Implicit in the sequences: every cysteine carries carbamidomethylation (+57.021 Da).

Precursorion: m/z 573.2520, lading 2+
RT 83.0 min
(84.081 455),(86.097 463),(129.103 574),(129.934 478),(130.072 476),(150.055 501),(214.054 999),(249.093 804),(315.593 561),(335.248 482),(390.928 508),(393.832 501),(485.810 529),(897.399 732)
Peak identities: 84.081 -> imm K-NH3 | 129.103 -> y1-H2O | 249.093 -> b2 | 897.399 -> y7
First choice: TM[Oxidation]FM[Oxidation]QEAQK
P(correct): 0.60
Alternative assignments: another sequence or form 0.40

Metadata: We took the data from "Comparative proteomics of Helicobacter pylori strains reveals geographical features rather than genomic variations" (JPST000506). Recorded for this sample: organism: Helicobacter pylori. Enzyme used for proteolysis: trypsin.